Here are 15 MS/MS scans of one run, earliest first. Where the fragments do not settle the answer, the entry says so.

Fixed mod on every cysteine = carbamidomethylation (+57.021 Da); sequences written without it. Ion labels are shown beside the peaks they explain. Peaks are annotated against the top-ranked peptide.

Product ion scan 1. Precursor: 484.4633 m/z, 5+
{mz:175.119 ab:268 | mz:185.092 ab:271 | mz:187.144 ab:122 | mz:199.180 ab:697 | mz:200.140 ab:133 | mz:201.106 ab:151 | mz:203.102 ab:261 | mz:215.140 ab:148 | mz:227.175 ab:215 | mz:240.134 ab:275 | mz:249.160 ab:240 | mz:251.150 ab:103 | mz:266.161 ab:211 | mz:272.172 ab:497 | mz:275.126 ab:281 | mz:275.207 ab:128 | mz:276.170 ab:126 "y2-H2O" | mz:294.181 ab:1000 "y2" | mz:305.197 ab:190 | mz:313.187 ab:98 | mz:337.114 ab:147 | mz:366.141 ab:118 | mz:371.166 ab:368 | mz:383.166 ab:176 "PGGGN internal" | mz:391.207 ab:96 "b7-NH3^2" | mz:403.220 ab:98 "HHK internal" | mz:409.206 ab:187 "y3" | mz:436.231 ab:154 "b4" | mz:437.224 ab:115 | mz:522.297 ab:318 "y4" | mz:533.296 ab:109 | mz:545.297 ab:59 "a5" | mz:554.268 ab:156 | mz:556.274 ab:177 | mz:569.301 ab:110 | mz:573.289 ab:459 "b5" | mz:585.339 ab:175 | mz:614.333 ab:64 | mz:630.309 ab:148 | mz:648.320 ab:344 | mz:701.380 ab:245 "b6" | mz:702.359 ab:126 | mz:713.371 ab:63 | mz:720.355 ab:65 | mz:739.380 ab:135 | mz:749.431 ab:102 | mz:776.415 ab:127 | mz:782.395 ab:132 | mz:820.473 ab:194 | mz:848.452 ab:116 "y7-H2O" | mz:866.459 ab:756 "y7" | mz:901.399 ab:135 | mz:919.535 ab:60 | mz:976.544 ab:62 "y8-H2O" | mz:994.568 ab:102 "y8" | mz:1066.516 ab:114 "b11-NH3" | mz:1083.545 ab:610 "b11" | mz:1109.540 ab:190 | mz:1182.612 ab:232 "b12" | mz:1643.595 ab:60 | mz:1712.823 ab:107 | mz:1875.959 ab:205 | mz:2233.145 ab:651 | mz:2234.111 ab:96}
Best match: ANIHHKPGGGNVEIKSEKLDFK
Certainty: 0.90

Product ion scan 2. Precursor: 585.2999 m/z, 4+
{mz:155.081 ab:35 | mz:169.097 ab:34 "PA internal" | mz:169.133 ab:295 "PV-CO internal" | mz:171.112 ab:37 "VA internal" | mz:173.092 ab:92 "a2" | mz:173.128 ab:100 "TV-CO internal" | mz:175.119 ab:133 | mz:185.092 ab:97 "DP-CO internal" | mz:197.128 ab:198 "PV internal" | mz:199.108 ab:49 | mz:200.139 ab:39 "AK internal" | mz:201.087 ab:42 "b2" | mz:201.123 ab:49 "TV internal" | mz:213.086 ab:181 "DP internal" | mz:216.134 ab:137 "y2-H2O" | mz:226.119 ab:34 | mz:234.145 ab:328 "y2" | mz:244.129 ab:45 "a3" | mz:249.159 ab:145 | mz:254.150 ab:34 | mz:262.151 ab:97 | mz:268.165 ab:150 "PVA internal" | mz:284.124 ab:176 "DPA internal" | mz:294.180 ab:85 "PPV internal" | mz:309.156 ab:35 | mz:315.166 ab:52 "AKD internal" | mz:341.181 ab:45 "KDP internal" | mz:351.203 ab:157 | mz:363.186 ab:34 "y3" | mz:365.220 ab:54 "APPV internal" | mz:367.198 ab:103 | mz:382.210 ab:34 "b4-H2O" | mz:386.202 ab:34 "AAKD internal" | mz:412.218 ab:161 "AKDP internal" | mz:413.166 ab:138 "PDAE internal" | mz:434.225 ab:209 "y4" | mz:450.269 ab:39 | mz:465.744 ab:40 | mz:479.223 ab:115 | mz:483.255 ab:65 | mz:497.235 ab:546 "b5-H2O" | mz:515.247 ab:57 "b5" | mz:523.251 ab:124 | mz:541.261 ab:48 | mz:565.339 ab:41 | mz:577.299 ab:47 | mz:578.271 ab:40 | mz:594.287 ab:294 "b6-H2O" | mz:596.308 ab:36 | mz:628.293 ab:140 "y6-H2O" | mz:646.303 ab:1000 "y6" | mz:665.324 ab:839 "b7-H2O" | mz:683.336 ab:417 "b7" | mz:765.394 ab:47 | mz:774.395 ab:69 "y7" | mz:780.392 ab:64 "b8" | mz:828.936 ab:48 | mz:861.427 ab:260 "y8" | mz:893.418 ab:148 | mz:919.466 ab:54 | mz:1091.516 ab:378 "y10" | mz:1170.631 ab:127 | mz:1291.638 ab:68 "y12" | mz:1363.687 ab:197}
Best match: EAAKDPAPPVATVTESKPDAESK
Certainty: 0.99

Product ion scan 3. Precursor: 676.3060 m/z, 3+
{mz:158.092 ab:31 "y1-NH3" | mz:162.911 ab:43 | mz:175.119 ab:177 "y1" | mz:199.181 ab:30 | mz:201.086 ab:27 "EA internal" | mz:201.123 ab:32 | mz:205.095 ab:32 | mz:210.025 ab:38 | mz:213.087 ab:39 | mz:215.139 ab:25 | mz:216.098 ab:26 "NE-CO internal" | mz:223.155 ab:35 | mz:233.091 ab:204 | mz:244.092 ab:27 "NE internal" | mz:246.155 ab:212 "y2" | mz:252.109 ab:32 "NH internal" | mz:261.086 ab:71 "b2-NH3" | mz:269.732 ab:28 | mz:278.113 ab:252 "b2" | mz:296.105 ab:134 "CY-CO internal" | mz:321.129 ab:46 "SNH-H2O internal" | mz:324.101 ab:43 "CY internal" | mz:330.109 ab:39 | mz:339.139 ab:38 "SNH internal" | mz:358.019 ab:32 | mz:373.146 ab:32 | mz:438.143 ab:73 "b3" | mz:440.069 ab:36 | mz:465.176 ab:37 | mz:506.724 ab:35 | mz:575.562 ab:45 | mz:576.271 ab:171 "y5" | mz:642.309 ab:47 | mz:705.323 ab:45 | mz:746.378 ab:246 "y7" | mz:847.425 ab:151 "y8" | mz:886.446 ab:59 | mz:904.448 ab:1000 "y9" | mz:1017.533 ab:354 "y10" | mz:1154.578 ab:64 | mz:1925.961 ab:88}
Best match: YNCYASNHLGTAVSNEAR
Certainty: 0.99

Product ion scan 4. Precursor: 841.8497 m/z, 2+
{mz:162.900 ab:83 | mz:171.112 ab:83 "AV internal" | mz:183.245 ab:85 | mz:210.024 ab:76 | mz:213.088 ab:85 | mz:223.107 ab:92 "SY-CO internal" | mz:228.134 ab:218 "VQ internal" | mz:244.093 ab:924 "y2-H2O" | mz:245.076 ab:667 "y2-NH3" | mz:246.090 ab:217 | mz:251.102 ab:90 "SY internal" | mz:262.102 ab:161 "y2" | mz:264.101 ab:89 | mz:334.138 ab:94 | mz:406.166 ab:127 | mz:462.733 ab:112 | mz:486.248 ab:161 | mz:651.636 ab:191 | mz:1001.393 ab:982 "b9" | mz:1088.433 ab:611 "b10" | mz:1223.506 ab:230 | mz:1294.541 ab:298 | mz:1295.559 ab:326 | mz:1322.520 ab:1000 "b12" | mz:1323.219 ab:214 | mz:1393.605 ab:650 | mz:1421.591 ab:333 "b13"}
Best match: GSSYRDGYDSYAVQD
Certainty: 0.90

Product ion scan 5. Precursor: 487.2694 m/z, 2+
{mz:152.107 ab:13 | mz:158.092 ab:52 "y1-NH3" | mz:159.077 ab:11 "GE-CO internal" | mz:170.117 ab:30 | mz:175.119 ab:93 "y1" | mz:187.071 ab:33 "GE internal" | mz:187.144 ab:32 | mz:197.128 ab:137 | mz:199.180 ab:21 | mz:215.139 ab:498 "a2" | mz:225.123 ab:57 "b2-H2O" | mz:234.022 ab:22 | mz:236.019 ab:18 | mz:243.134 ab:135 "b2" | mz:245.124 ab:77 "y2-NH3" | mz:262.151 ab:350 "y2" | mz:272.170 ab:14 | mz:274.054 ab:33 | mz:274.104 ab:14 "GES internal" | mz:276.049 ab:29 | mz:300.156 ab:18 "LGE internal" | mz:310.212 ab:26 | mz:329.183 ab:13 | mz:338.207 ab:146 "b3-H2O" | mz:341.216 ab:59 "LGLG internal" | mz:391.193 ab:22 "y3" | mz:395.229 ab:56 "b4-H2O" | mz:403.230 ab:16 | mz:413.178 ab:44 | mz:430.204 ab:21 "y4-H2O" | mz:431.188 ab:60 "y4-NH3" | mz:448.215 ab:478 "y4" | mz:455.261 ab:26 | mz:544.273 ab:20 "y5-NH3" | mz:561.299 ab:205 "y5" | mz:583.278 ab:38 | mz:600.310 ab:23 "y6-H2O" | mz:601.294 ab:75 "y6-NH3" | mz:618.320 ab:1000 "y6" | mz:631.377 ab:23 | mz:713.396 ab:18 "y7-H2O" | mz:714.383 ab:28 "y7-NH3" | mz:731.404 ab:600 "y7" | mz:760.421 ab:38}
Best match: ELLGLGESR
Certainty: 0.99

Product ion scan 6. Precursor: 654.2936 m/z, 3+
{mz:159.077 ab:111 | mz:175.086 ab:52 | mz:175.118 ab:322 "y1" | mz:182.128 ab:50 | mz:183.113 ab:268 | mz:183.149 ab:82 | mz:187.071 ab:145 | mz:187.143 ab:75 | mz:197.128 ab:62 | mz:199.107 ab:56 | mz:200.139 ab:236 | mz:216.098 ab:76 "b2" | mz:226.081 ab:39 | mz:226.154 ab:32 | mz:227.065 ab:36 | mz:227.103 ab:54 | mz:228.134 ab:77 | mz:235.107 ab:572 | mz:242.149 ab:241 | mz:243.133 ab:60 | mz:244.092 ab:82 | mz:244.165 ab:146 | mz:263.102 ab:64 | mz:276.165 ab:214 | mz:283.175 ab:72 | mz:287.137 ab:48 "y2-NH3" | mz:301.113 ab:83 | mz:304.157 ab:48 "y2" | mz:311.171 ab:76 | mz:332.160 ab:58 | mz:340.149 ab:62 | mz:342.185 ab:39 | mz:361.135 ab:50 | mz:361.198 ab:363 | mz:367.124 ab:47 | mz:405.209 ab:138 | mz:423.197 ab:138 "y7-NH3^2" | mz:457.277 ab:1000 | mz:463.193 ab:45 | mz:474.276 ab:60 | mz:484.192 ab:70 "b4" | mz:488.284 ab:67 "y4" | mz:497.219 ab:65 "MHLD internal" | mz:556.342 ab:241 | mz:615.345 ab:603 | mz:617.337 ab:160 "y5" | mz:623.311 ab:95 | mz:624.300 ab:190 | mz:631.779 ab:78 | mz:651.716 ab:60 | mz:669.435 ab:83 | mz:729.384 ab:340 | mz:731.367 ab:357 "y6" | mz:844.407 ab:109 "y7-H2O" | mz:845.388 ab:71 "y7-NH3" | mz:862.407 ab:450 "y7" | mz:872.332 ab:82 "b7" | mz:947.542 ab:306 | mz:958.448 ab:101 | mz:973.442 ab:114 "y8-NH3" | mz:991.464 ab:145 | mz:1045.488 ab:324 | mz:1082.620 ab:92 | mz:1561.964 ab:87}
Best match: SQMHLDCVQMNEALER
Certainty: 0.99

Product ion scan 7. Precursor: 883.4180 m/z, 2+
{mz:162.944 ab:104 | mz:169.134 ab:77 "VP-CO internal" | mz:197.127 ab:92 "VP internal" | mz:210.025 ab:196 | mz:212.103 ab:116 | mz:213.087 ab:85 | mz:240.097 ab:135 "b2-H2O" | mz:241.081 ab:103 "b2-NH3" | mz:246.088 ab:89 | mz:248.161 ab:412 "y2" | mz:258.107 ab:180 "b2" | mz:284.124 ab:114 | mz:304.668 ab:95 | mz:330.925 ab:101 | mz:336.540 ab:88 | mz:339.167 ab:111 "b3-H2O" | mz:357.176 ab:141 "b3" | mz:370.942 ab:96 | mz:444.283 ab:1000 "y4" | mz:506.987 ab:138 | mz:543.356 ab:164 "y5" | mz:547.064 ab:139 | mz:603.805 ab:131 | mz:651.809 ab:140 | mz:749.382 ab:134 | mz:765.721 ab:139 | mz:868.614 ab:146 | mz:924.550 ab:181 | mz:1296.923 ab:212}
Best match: QEVLEECGYDVPVTK
Certainty: 0.90

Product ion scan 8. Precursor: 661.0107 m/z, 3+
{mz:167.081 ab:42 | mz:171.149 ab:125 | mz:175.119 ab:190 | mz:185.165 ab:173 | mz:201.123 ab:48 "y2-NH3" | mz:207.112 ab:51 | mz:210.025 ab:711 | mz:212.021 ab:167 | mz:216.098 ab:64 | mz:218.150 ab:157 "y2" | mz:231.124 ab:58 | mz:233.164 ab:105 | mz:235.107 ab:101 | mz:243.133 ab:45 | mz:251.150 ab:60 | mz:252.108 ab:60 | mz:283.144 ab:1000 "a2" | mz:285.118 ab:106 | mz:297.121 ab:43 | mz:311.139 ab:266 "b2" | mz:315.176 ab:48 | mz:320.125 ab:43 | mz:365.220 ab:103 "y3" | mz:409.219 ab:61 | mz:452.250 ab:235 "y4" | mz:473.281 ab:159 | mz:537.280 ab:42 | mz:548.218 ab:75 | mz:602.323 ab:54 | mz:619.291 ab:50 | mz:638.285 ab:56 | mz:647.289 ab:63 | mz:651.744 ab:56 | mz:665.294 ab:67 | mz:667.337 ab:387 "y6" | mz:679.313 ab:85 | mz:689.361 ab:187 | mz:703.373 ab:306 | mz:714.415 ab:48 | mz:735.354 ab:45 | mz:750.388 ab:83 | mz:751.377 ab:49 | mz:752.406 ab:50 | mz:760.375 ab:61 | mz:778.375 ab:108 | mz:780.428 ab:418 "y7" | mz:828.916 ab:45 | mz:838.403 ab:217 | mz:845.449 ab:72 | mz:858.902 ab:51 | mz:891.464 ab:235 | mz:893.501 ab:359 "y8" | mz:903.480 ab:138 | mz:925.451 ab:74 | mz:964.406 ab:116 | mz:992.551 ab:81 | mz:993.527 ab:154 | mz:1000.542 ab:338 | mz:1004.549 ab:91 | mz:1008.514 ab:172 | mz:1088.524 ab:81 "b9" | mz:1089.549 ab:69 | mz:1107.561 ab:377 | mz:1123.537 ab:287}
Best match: YFIEQGHNVLLSQSFAK
Certainty: 0.45
Next best: YFLEQGHNVLLSQSFAK, probability 0.45
Likely interfering peptide: VVDGLSINDFSR [z=2] - y1 175.119, y3 409.219, y5 638.285, y6 751.377, y7 838.403, y9 1008.514, y10 1123.537

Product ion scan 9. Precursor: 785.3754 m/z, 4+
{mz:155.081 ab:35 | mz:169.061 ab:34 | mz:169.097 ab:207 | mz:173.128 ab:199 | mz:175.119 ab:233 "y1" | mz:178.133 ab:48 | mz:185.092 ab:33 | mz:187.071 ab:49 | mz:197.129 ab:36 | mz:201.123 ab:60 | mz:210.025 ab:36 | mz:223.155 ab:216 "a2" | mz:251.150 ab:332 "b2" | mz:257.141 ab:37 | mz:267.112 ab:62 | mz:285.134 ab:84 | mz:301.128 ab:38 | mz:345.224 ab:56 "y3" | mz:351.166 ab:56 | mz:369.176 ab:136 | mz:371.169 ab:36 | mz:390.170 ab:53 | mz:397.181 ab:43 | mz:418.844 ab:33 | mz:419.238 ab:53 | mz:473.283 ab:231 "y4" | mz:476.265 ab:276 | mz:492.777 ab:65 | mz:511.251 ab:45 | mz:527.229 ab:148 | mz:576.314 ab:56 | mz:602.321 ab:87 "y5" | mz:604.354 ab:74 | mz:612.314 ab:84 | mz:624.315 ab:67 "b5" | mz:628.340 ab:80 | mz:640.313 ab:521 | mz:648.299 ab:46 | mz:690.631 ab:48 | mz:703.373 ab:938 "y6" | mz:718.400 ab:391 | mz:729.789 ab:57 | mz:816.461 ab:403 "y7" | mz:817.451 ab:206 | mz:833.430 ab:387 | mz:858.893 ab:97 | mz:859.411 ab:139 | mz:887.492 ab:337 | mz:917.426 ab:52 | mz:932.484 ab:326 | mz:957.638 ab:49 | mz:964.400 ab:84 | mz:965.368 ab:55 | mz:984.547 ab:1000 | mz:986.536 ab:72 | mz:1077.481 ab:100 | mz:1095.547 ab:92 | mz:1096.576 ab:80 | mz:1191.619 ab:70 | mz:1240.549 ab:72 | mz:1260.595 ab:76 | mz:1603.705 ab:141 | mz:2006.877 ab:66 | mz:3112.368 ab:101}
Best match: HLMEIPPDATHESEIYMGSPSITEQGLR
Certainty: 0.90

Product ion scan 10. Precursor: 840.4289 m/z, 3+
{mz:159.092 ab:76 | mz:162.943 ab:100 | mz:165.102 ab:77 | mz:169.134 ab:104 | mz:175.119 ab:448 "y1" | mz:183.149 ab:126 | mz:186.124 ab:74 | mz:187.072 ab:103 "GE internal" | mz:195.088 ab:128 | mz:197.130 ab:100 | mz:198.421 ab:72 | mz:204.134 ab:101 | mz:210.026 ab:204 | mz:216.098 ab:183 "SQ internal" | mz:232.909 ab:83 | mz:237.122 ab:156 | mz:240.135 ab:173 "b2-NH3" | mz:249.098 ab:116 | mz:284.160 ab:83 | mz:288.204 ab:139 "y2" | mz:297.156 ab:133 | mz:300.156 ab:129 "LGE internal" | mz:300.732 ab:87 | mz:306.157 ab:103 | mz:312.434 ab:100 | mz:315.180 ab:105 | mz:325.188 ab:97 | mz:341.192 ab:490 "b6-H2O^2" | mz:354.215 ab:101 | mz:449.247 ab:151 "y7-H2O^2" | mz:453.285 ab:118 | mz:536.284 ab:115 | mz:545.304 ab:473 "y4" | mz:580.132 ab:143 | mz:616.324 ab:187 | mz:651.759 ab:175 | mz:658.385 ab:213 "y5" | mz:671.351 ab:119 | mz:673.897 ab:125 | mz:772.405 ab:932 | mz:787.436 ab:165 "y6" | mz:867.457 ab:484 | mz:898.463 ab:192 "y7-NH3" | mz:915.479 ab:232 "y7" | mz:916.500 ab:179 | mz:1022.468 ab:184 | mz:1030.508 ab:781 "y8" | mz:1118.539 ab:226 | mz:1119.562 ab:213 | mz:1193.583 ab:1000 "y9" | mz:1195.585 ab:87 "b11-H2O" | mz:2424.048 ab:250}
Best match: QKQVSQSQLGELYDQELQELR
Certainty: 0.90

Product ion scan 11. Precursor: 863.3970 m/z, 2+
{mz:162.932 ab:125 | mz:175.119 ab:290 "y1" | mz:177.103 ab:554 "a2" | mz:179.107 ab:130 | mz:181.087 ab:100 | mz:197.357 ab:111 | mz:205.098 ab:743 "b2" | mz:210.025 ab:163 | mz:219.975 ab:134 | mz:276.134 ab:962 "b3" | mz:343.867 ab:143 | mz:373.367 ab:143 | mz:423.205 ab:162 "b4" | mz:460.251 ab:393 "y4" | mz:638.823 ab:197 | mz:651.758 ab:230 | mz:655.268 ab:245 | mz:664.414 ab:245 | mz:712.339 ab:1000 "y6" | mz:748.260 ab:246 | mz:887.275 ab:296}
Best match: GFAFITFDDHDAVDR
Certainty: 0.90

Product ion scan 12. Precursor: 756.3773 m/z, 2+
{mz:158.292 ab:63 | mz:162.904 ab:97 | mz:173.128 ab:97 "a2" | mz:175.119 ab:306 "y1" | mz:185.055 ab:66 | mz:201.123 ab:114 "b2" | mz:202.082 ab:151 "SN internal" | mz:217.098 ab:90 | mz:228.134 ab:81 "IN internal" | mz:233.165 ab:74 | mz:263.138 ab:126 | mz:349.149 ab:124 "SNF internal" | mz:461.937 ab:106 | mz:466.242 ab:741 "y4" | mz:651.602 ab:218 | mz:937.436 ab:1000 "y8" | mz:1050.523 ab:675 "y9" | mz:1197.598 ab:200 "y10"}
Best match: ISNFINELDSGFR
Certainty: 0.99

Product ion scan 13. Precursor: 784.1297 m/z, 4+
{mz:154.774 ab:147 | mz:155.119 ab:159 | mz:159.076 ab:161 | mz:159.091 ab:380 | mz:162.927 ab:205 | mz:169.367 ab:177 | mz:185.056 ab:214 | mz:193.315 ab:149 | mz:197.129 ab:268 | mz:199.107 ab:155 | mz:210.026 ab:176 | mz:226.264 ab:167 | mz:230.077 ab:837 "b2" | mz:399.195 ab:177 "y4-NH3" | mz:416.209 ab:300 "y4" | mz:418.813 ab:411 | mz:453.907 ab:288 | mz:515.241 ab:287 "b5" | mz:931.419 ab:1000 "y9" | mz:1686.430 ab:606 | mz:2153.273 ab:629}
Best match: DNATLAQLLQDKLDAYKADDPTMGEGPDK
Certainty: 0.60
Next best: other, probability 0.40

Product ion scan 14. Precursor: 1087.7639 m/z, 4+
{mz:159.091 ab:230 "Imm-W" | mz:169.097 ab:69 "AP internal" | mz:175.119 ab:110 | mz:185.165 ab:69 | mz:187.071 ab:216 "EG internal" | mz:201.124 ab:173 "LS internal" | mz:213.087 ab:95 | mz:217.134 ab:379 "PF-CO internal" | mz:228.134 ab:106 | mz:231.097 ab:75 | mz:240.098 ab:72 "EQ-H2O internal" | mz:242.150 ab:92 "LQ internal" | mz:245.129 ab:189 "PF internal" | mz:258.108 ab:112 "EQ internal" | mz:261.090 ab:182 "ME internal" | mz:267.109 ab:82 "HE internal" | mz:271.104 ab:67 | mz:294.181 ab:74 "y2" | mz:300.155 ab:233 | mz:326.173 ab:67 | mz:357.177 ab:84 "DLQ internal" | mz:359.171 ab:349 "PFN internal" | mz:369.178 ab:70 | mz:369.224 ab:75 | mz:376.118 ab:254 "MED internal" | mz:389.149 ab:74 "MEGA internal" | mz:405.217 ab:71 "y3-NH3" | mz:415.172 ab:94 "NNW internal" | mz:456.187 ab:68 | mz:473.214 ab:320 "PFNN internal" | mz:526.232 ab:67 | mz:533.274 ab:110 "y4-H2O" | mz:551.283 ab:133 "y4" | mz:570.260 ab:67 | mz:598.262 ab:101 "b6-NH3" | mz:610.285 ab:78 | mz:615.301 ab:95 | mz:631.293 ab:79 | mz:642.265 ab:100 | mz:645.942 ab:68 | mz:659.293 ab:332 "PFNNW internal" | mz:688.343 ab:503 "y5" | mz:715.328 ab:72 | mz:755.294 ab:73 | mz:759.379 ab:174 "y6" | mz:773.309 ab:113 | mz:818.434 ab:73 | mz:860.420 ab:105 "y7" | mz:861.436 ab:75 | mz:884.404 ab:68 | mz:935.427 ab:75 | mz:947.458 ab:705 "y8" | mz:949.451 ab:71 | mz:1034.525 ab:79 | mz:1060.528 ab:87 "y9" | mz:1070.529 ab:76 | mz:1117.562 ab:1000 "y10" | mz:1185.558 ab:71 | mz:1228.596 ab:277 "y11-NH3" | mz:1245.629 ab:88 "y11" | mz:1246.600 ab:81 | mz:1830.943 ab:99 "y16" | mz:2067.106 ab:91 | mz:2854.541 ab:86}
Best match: AAPFNNWMEGAMEDLQDTFIVHTIEEIQGLSTAHEQFK
Certainty: 0.90

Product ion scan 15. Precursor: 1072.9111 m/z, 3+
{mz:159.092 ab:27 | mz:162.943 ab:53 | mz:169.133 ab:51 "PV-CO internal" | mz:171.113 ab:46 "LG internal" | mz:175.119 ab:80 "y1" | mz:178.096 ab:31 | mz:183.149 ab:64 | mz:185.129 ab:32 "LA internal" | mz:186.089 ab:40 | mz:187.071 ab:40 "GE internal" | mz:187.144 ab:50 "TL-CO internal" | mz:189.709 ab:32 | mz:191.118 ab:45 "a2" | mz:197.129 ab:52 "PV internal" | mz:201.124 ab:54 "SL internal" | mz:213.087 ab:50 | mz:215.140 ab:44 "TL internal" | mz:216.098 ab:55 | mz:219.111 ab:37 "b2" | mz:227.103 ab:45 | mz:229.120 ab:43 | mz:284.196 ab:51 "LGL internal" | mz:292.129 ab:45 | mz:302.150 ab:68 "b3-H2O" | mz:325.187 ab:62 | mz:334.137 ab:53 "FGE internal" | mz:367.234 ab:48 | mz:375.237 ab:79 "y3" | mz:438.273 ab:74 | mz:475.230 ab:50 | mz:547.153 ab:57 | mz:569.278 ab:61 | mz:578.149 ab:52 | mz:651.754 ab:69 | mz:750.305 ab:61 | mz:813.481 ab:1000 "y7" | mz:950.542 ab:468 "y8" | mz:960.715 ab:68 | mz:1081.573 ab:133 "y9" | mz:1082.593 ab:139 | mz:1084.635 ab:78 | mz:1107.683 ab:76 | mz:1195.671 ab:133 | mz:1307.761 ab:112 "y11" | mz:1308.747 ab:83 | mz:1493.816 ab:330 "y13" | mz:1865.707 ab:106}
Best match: AFTLGLAGLLGEGVYNFGELLMHPVLESLR
Certainty: 0.90

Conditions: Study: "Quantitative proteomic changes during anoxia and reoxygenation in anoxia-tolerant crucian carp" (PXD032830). The study asks how the proteome of the anoxia-tolerant crucian carp responds to anoxia and reoxygenation. Brain, heart and liver from fish kept in normoxia, five days of anoxia, or five days of anoxia plus one day of reoxygenation (six fish per group) were analysed by label-free proteomics. For digestion, trypsin was used. Measurements were performed with Q Exactive as the instrument.